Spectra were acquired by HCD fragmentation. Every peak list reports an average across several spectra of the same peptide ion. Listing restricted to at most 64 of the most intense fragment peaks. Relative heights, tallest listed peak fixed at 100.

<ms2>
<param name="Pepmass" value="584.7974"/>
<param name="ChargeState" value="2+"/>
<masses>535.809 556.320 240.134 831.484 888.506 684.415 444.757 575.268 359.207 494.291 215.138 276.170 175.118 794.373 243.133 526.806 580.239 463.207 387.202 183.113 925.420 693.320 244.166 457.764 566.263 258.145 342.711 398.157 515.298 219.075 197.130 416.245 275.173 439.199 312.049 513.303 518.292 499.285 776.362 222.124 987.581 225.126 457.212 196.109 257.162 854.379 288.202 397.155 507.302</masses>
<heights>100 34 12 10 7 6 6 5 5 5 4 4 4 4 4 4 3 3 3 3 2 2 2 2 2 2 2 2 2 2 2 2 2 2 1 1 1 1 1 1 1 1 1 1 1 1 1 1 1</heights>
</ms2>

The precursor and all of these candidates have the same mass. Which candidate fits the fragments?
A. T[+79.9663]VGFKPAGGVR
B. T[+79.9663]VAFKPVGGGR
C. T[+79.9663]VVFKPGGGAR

Candidate A: T[+79.9663]VGFKPAGGVR. Matching b and y ions: 10 for A, 5 for B and 5 for C.

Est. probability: 0.99
Fragment annotation: 535.809 [p-H3PO4++]; 556.320 [y6+]; 240.134 [b3-H3PO4+]; 831.484 [y8+]; 888.506 [y9+]; 684.415 [y7+]; 444.757 [y9++]; 494.291 [y10++]; 276.170 [int(FK)]; 175.118 [y1+]; 387.202 [b4-H3PO4+]; 183.113 [b2-H3PO4+]; 342.711 [y7++]; 515.298 [b5-H3PO4+]; 416.245 [y8++]; 439.199 [b9-H2O++]; 987.581 [y10+]; 257.162 [y2-NH3+]